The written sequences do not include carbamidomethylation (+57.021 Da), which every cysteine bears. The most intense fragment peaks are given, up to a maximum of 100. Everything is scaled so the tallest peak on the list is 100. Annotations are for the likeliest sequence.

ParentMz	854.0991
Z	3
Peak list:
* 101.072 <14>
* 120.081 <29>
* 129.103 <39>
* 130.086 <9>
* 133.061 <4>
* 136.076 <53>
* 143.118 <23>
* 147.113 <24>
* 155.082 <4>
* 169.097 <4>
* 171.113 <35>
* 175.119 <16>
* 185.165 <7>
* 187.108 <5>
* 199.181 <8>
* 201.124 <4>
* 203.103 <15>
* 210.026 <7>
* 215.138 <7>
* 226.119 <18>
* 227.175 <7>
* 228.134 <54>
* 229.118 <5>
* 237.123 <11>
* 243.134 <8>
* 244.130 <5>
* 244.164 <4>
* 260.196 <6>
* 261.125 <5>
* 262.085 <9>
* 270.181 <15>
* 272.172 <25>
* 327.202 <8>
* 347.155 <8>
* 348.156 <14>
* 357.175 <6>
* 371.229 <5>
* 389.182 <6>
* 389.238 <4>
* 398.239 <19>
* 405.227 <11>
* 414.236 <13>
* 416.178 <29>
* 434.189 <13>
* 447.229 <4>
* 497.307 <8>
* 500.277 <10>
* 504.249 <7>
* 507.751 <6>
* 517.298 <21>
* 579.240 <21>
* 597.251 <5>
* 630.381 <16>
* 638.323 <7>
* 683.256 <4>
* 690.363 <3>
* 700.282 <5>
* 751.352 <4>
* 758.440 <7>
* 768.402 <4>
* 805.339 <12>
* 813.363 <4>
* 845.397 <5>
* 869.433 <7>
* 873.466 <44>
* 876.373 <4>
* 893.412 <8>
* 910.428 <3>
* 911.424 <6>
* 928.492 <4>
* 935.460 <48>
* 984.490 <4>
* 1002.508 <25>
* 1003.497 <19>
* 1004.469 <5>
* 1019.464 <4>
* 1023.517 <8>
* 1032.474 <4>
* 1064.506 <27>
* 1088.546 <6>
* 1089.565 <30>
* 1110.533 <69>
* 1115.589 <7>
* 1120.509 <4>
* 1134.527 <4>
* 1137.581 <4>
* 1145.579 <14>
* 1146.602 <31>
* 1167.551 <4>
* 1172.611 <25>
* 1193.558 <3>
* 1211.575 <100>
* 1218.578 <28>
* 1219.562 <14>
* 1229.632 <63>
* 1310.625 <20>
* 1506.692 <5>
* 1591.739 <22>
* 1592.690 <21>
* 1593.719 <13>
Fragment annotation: 147.113: y1 +K, 260.196: y2 +I, 389.238: y3 +E, 517.298: y4 +Q, 630.381: y5 +I, 758.440: y6 +Q, 873.466: y7 +D, 1002.508: y8 +E, 1115.589: y9 +L, 1172.611: y10 +G, 1229.632: y11 +G, 414.236: b4, 869.433: b8, 1218.578: b11 +YAD, 129.103: y1-H2O, 130.086: y1-NH3, 371.229: y3-H2O, 500.277: y4-NH3, 984.490: y8-H2O, 751.352: b7-NH3, 507.751: b9-H2O 2+, 893.412: b17-NH3 2+, 187.108: a2, 228.134: internal-IGG, 357.175: internal-DQI, 101.072: Imm-Q, 136.076: Imm-Y
Potential peptides:
1. VDKAPQETYADIGGLEDQIQEIK	confident
Chemical formula: C111H178N28O41
Precursor error: +2.0 ppm
Share of listed intensity explained: 34%
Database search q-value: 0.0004
Protein match: 26S proteasome regulatory subunit 4 homolog (Tb11.02.1220, Q386D8)
Location: 173-195
Protein's organism: Trypanosoma brucei
Measured neutral mass: 2559.275 Da
Order not fixed by the main ion series: V1-A4, P5-T8, Y9-D11

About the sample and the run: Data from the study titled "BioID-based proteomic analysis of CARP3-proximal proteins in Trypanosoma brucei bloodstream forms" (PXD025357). Species: Trypanosoma brucei. The proteins had been digested by trypsin. Note that the instrument was Q Exactive. Fragments with a clear isotope pattern were recalculated as singly charged ions.